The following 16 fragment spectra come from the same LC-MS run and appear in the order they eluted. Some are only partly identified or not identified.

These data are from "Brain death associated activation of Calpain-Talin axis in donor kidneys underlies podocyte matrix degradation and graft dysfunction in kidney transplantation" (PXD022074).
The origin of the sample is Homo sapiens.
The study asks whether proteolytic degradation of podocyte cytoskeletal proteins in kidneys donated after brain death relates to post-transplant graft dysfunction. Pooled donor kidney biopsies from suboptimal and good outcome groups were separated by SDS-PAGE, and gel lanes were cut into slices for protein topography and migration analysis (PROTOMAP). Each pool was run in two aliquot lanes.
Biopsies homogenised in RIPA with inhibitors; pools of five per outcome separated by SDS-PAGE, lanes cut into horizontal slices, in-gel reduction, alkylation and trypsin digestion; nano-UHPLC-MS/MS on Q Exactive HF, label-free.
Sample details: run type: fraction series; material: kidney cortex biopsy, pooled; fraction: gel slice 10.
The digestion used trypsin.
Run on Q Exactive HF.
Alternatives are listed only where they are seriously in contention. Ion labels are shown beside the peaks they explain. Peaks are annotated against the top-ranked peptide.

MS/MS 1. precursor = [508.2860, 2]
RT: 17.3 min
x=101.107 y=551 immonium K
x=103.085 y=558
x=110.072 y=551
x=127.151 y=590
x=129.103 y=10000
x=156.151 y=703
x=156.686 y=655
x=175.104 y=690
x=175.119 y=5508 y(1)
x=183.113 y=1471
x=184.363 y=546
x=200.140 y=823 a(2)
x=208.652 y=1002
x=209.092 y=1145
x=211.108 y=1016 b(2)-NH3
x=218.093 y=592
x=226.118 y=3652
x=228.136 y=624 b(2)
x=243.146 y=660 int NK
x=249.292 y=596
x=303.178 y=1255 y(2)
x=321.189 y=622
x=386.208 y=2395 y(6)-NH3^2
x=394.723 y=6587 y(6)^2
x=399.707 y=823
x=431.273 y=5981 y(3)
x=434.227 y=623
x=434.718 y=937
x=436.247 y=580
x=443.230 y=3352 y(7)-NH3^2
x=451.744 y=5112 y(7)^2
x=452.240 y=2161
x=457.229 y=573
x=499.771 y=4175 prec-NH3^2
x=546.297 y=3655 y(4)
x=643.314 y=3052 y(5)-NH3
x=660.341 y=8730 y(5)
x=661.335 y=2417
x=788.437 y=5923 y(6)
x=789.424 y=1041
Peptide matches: {"LNKNDKQR": "almost certain, 99%"}
Modified residues: none | Elemental formula: C41H74N16O14 | Precursor error: +0.4 ppm | Share of listed intensity explained: 65% | Source protein: Threonine synthase-like 1 (THNSL1, Q8IYQ7) | Protein's organism: Homo sapiens | Neutral mass: 1014.557 Da | Stretches of unproven order: none

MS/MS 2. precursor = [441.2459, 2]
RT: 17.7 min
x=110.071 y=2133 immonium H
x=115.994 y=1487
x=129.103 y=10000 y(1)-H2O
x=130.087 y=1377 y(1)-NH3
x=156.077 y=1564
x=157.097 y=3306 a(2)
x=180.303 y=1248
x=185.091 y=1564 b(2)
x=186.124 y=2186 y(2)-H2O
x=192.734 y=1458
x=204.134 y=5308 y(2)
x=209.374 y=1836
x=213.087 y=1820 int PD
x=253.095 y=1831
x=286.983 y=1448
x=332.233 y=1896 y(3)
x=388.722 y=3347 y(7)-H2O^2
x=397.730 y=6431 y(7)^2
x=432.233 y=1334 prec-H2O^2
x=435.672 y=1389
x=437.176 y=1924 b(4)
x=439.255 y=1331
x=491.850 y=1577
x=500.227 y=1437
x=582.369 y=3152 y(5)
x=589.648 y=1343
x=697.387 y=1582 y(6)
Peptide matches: {"SPDHIKGK": "almost certain, 99%"}
Modified residues: none | Elemental formula: C38H64N12O12 | Precursor error: +0.7 ppm | Share of listed intensity explained: 73% | Source protein: DBIRD complex subunit ZNF326 (ZNF326, Q5BKZ1) | Protein's organism: Homo sapiens | Neutral mass: 880.477 Da | Stretches of unproven order: G7-K8

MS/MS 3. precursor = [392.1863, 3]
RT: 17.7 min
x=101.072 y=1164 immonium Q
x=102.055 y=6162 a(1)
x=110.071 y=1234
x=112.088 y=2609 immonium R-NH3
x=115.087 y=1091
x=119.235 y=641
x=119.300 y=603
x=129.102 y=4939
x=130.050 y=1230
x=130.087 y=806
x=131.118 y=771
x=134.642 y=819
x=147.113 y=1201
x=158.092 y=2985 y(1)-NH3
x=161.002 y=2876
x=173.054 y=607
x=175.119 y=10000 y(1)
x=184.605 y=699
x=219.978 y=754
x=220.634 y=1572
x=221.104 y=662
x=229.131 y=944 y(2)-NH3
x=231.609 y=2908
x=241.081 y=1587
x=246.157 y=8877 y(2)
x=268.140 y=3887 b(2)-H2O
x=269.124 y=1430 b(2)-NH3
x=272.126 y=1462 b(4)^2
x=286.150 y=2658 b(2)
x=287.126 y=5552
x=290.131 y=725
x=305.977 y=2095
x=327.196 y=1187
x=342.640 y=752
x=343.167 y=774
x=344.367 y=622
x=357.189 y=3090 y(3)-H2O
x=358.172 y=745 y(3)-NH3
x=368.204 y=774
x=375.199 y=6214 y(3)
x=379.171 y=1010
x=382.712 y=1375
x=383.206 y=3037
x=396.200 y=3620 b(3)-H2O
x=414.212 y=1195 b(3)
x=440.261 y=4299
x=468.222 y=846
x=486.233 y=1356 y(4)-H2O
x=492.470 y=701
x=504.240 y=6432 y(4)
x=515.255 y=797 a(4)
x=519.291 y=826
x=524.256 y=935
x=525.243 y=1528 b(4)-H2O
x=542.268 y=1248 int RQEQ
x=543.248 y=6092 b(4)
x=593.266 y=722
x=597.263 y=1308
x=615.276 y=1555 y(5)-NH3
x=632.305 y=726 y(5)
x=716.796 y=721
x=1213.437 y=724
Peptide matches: {"ERQEQEEAR": "almost certain, 99%"}
Modified residues: none | Elemental formula: C45H75N17O20 | Precursor error: -0.3 ppm | Share of listed intensity explained: 59% | Source protein: Src substrate cortactin (CTTN, Q14247) | Protein's organism: Homo sapiens | Neutral mass: 1173.537 Da | Stretches of unproven order: E1-R2

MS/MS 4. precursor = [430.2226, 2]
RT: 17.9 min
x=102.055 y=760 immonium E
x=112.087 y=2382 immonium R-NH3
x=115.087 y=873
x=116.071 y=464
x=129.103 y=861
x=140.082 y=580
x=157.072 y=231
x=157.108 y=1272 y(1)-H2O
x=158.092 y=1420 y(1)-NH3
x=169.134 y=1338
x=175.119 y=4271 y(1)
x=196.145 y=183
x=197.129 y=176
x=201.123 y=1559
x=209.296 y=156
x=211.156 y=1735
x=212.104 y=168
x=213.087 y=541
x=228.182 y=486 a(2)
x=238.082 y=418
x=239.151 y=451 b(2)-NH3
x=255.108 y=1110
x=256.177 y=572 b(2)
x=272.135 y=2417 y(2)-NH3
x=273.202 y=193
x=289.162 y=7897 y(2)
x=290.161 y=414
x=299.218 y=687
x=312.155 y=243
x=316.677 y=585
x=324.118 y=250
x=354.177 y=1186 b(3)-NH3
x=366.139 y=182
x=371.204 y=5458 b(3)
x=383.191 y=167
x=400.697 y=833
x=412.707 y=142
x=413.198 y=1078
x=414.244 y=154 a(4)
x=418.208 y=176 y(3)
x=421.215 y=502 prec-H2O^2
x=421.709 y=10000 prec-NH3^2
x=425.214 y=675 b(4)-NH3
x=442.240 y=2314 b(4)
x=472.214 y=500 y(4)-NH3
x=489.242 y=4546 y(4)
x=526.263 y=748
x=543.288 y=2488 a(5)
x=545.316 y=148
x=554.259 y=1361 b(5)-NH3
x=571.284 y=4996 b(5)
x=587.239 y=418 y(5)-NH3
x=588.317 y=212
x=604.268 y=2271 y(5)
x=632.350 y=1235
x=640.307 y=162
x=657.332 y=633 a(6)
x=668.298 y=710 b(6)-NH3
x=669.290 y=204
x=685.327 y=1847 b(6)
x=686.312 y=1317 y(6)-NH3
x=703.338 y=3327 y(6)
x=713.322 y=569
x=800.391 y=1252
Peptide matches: {"RVDAENR": "almost certain, 99%"}
Modified residues: none | Elemental formula: C33H58N14O13 | Precursor error: -0.2 ppm | Share of listed intensity explained: 77% | Source protein: Prelamin-A/C (LMNA, P02545) | Protein's organism: Homo sapiens | Neutral mass: 858.431 Da | Stretches of unproven order: none

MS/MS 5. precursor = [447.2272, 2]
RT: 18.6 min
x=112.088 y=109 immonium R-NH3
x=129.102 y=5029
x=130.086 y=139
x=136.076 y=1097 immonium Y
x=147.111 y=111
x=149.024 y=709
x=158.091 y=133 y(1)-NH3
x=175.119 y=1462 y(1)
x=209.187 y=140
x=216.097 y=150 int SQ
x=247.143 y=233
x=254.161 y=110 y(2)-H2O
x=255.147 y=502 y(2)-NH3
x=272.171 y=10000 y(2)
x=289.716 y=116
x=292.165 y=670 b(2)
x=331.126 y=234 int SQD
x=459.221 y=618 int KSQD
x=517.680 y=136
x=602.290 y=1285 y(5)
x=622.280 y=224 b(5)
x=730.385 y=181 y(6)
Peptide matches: {"YKSQDPR": "almost certain, 98%"}
Modified residues: none | Elemental formula: C38H60N12O13 | Precursor error: -0.5 ppm | Share of listed intensity explained: 72% | Source protein: Transketolase (TKT, P29401) | Protein's organism: Homo sapiens | Neutral mass: 892.440 Da | Stretches of unproven order: S3-D5

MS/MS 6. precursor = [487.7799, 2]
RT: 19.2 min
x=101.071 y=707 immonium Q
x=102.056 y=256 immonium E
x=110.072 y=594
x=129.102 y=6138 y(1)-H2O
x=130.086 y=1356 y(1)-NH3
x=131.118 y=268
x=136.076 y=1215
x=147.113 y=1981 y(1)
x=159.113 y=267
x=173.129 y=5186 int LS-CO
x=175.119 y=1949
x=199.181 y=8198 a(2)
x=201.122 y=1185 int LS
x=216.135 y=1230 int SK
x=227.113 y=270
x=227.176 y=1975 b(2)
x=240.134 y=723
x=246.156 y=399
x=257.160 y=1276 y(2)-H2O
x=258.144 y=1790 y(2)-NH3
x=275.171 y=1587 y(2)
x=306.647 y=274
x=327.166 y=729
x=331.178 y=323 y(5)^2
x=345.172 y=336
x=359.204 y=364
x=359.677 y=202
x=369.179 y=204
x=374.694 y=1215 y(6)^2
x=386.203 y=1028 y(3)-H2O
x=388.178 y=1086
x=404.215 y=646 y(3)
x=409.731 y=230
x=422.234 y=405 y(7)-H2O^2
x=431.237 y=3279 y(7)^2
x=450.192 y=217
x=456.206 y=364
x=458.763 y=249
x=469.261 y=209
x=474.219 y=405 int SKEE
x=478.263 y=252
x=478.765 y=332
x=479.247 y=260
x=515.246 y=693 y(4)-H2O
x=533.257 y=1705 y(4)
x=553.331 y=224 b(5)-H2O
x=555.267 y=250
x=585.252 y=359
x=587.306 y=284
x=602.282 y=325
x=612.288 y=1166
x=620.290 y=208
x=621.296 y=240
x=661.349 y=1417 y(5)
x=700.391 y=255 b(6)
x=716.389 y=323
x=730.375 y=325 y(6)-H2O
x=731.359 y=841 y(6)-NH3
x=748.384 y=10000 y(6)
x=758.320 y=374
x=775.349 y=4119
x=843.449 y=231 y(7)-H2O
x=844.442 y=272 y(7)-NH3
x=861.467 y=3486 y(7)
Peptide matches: {"ILSKEEQK": "almost certain, 99%"}
Modified residues: none | Elemental formula: C42H75N11O15 | Precursor error: +0.9 ppm | Share of listed intensity explained: 76% | Source protein: Mitochondrial inner membrane m-AAA protease component paraplegin (SPG7, Q9UQ90) | Protein's organism: Homo sapiens | Neutral mass: 973.545 Da | Stretches of unproven order: none

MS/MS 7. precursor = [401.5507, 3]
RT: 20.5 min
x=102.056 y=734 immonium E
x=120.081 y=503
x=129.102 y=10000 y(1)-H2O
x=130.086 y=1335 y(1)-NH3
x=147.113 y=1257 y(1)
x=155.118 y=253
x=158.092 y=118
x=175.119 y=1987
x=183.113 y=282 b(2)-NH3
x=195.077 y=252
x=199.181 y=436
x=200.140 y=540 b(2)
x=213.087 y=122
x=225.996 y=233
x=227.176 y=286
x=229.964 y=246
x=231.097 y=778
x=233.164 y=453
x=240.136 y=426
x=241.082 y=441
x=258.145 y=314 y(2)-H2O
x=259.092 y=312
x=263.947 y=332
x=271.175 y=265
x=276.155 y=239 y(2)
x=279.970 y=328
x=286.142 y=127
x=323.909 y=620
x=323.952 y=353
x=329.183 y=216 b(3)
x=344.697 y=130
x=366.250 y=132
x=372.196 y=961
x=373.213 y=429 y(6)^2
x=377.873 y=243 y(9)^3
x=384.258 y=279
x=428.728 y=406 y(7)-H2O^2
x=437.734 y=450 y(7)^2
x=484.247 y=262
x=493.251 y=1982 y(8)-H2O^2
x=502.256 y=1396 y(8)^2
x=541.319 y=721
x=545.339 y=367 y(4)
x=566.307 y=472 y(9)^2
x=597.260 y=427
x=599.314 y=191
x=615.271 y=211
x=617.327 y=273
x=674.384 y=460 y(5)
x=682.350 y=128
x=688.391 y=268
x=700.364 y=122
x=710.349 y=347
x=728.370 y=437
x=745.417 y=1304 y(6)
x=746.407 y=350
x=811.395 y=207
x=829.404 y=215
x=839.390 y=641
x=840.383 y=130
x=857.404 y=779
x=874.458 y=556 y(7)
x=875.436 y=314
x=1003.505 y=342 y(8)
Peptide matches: {"AKEEAERLEK": "almost certain, 99%"}
Modified residues: none | Elemental formula: C50H87N15O19 | Precursor error: +0.0 ppm | Share of listed intensity explained: 59% | Source protein: Radixin (RDX, P35241) | Protein's organism: Homo sapiens | Neutral mass: 1201.630 Da | Stretches of unproven order: R7-L8

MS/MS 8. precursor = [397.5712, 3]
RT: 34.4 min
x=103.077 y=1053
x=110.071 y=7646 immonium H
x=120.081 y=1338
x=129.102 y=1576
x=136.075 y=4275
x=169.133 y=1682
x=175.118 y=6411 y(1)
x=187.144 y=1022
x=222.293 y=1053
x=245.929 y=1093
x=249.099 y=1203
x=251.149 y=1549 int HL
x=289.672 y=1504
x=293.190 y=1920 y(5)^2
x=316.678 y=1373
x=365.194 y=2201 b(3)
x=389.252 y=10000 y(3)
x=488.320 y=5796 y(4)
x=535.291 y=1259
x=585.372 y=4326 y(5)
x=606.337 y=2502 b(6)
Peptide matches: {"VQHLGAPVTLR": "almost certain, 99%"}
Modified residues: none | Elemental formula: C53H91N17O14 | Precursor error: -1.1 ppm | Share of listed intensity explained: 70% | Source protein: Kinesin-like protein KIF12 (KIF12, Q96FN5) | Protein's organism: Homo sapiens | Neutral mass: 1189.692 Da | Stretches of unproven order: V1-H3, L4-A6, T9-L10

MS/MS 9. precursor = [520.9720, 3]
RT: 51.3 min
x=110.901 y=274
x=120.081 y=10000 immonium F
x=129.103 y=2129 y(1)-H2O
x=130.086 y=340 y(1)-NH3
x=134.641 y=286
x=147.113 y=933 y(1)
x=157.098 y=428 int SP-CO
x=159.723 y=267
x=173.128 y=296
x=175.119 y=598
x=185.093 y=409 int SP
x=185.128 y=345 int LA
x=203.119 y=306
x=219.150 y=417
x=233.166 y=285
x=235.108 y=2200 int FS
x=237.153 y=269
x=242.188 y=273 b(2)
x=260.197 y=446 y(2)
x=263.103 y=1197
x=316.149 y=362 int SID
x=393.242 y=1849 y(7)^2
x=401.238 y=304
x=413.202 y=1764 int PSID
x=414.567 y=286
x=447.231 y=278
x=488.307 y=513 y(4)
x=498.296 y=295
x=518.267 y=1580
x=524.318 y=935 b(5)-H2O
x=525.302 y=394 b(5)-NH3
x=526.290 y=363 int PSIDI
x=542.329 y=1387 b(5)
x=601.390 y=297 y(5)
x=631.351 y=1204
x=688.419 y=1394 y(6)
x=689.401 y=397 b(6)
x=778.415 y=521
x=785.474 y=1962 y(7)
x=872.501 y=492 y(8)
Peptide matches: {"KLAQTFSPSIDILK": "almost certain, 99%"}
Modified residues: none | Elemental formula: C72H121N17O21 | Precursor error: +1.2 ppm | Share of listed intensity explained: 77% | Source protein: Threonine synthase-like 1 (THNSL1, Q8IYQ7) | Protein's organism: Homo sapiens | Neutral mass: 1559.894 Da | Stretches of unproven order: K1-L2, A3-T5, D11-I12

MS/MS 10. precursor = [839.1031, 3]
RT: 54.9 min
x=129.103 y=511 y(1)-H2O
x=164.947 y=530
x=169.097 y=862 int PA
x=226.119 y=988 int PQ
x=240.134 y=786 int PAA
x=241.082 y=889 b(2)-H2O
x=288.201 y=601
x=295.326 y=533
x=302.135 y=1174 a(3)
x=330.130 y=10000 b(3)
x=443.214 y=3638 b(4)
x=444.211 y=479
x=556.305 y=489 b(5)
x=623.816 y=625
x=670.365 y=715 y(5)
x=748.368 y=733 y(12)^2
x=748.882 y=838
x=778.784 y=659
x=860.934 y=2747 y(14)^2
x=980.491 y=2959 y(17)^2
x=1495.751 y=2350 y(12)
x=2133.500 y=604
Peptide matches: {"(ac)-TDALLPAAPQPLEKENDGYFRK": "highly likely, 90%"}
Modified residues: acetylation on the N-terminus | Elemental formula: C113H175N29O36 | Precursor error: +4.8 ppm | Share of listed intensity explained: 86% | Source protein: Rhophilin-2 (RHPN2, Q8IUC4) | Protein's organism: Homo sapiens | Neutral mass: 2514.287 Da | Stretches of unproven order: T1-A3, P6-A8, P9-Q10, P11-D17, G18-K22

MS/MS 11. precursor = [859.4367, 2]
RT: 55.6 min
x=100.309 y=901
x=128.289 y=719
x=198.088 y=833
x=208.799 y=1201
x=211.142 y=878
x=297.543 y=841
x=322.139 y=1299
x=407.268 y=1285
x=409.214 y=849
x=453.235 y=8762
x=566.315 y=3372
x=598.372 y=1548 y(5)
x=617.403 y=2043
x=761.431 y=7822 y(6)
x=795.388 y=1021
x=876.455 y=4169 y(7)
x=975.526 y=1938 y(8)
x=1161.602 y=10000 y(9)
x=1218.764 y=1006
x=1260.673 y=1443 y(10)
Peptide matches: {"GNANTVWVDYPNIVR": "highly likely, 90%"}
Modified residues: none | Elemental formula: C77H116N22O23 | Precursor error: +0.3 ppm | Share of listed intensity explained: 52% | Source protein: Pyruvate kinase PKLR (PKLR, P30613) | Protein's organism: Homo sapiens | Neutral mass: 1716.859 Da | Stretches of unproven order: G1-T5, P11-R15

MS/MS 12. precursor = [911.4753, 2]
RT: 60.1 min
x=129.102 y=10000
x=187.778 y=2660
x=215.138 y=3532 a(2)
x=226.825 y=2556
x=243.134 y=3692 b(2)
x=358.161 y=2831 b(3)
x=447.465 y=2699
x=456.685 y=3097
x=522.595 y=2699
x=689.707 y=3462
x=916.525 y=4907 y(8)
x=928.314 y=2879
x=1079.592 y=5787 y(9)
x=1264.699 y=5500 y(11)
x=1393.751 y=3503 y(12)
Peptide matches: {"EIDAEGKYMAEALLLR": "highly likely, 90%"}
Modified residues: none | Elemental formula: C80H132N20O26S | Precursor error: +1.0 ppm | Share of listed intensity explained: 50% | Source protein: Mitochondrial import receptor subunit TOM70 (TOMM70, O94826) | Protein's organism: Homo sapiens | Neutral mass: 1820.936 Da | Stretches of unproven order: E1-I2, G6-K7, M9-R16

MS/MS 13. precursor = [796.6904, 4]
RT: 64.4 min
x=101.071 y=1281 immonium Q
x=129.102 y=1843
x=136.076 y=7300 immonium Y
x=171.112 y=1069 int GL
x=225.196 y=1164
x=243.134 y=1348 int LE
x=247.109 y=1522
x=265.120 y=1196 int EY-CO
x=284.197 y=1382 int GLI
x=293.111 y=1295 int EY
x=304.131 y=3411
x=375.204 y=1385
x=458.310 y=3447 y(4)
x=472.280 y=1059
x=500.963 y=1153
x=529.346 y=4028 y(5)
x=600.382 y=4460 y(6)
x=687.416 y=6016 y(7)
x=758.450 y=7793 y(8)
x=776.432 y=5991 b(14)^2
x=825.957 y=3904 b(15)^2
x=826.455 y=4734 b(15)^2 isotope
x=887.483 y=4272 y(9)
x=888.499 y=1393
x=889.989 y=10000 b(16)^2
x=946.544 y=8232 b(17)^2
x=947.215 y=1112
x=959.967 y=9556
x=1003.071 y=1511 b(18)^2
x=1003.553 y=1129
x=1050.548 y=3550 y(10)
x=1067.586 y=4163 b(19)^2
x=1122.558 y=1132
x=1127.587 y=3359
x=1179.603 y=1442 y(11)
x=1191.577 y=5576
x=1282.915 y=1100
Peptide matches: {"KLIVQPNTRLEGSDVQLLEYEASAAGLIR": "highly likely, 90%"}
Modified residues: none | Elemental formula: C140H235N39O45 | Precursor error: +0.8 ppm | Share of listed intensity explained: 71% | Source protein: Dipeptidyl peptidase 3 (DPP3, Q9NY33) | Protein's organism: Homo sapiens | Neutral mass: 3182.732 Da | Stretches of unproven order: K1-D14, G26-R29

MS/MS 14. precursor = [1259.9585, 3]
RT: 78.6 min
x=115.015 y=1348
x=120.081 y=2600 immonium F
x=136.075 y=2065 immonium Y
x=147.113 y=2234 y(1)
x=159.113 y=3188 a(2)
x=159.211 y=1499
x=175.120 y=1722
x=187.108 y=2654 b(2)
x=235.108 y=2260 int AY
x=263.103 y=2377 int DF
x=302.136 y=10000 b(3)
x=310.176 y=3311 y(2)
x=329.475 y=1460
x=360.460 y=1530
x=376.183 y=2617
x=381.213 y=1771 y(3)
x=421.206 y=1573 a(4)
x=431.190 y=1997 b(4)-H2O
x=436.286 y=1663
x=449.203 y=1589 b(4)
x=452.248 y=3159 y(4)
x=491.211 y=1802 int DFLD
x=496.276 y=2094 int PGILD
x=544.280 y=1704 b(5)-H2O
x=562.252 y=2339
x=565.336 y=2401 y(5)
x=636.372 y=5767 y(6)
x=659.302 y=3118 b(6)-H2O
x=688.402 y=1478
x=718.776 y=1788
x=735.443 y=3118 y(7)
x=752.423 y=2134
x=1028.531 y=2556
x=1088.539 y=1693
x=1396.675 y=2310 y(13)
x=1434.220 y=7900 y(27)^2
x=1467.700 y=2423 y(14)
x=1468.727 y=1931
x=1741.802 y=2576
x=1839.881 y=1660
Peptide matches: {"SVDFLDAYPGILDQKFEVSSVADC(cam)LDSAVALAAYK": "highly likely, 90%"}
Modified residues: carbamidomethylation on C24 | Elemental formula: C170H261N39O56S | Precursor error: +1.1 ppm | Share of listed intensity explained: 71% | Source protein: Peroxisomal acyl-coenzyme A oxidase 3 (ACOX3, O15254) | Protein's organism: Homo sapiens | Neutral mass: 3776.854 Da | Stretches of unproven order: S1-V2, L5-Y8, P9-V21, D23-A28

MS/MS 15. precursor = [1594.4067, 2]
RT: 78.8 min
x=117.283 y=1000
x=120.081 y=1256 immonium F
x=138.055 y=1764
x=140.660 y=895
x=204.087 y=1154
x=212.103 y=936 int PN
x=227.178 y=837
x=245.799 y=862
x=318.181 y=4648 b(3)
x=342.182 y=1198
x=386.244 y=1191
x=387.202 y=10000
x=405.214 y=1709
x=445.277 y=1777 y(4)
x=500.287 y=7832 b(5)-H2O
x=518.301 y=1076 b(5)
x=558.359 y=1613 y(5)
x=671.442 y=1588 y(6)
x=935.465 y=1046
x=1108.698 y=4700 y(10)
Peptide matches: {"GFLISIPYSASIGGTATLTGTAPNLILLGQLK": "about even, 60%"}
Neutral mass: 3186.799 Da

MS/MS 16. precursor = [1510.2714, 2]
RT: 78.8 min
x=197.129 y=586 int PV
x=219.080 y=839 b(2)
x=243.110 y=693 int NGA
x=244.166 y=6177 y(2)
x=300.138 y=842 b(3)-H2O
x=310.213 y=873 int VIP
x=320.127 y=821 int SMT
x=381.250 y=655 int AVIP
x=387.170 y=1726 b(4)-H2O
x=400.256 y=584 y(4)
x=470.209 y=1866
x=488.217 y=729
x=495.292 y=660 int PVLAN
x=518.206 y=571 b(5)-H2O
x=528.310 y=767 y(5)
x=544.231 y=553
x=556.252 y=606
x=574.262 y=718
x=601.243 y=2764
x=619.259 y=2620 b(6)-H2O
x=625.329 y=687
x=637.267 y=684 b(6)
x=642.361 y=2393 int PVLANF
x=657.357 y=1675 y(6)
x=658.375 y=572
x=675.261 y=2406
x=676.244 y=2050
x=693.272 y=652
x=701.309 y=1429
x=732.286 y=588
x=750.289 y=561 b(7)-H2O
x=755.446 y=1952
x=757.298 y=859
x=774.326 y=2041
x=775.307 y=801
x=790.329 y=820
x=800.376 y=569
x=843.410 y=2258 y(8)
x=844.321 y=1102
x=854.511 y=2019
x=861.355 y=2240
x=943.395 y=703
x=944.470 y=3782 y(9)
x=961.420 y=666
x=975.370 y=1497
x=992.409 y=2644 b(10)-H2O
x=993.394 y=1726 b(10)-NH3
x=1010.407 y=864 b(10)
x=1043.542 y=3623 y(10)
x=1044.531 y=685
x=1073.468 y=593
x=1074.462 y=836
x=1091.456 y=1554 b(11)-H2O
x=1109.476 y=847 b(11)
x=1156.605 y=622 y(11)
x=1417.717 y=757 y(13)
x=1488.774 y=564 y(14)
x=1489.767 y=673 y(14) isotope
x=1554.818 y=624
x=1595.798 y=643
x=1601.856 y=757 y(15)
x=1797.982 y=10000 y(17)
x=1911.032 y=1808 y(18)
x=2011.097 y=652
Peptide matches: {"MSVSMTMNGAVIPVLANFIVTGEEQGVPK": "almost certain, 99%"}
Modified residues: none | Elemental formula: C132H219N33O41S3 | Precursor error: +1.8 ppm | Share of listed intensity explained: 62% | Source protein: Methylmalonyl-CoA mutase, mitochondrial (MMUT, P22033) | Protein's organism: Homo sapiens | Neutral mass: 3018.528 Da | Stretches of unproven order: M1-S2, V3-T6, M7-A10, P13-V14, N17-F18, G22-E23, G26-V27, P28-K29